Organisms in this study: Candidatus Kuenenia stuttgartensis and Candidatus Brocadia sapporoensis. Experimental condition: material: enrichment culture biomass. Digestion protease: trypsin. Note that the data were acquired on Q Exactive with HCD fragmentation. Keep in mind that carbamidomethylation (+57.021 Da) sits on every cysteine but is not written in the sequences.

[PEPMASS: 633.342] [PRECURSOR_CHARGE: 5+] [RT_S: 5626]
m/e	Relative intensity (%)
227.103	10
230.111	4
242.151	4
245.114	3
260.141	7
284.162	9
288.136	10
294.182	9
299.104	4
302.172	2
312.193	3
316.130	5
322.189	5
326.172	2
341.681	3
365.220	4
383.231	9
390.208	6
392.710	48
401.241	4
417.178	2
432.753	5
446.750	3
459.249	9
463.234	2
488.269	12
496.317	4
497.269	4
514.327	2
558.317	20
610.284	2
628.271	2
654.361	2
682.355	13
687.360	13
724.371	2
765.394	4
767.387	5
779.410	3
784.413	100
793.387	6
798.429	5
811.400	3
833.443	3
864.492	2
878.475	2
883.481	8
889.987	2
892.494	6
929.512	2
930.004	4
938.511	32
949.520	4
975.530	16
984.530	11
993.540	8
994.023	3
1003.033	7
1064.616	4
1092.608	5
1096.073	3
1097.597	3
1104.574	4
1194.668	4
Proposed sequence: VISTIQTGATWEPLGREEPLTVPEVHFR 99%
PTMs: none
Elemental formula: C143H224N38O43
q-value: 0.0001
Peak annotations: 227.103 = internal-EP | 242.151 = internal-IQ | 260.141 = internal-TW-CO | 284.162 = internal-IST-H2O | 288.136 = internal-TW | 294.182 = internal-PLT-H2O | 302.172 = internal-IST | 312.193 = internal-PLT | 316.130 = internal-WE | 322.189 = y2 | 326.172 = internal-VPE | 383.231 = b4-H2O | 392.710 = y6 2+ | 401.241 = b4 | 417.178 = internal-TWE | 459.249 = y3 | 463.234 = internal-PEVH | 496.317 = b5-H2O | 514.327 = b5 | 558.317 = y4 | 682.355 = internal-PLGREE | 687.360 = y5 | 767.387 = y6-NH3 | 784.413 = y6 | 833.443 = y14 2+ | 883.481 = y7 | 889.987 = y15 2+ | 929.512 = y16-H2O 2+ | 930.004 = y16-NH3 2+ | 938.511 = y16 2+ | 984.530 = y8 | 994.023 = y17-H2O 2+ | 1003.033 = y17 2+ | 1096.073 = y18 2+ | 1194.668 = y10